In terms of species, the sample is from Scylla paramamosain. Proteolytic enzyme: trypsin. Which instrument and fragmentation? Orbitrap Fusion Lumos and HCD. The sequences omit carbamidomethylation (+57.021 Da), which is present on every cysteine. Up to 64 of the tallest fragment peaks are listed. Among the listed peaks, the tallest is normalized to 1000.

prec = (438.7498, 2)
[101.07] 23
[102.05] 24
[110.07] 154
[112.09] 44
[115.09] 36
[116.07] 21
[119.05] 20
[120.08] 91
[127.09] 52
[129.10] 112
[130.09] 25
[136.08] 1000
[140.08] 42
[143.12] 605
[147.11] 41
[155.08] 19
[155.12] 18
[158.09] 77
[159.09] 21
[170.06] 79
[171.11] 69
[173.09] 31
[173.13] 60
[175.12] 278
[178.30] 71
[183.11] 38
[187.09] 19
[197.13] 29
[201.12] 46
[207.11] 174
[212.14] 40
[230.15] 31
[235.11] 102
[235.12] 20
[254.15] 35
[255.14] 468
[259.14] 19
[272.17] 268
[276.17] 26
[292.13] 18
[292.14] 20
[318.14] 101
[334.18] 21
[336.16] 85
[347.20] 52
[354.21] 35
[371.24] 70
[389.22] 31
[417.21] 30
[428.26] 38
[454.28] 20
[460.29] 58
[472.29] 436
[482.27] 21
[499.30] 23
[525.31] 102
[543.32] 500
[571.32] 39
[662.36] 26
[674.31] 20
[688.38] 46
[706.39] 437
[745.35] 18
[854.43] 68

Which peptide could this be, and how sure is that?
* GIYATVPR [99%]

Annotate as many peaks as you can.
imm(R-NH3) (112.09) | imm(Y) (136.08) | a2 (143.12) | internal AT-H2O (155.08) | y1-NH3 (158.09) | b2 (171.11) | internal AT (173.09) | internal TV-CO (173.13) | y1 (175.12) | internal TV-H2O (183.11) | internal VP (197.13) | internal TV (201.12) | internal YA-CO (207.11) | internal YA (235.11) | y2-NH3 (255.14) | y2 (272.17) | internal YAT-H2O (318.14) | b3 (334.18) | internal YAT (336.16) | y3-NH3 (354.21) | y3 (371.24) | y4-H2O (454.28) | y4 (472.29) | y5-H2O (525.31) | y5 (543.32) | y6-H2O (688.38) | y6 (706.39)

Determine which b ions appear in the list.
b2 and b3.

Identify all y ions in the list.
y1, y2, y3, y4, y5 and y6.

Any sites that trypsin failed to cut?
Zero.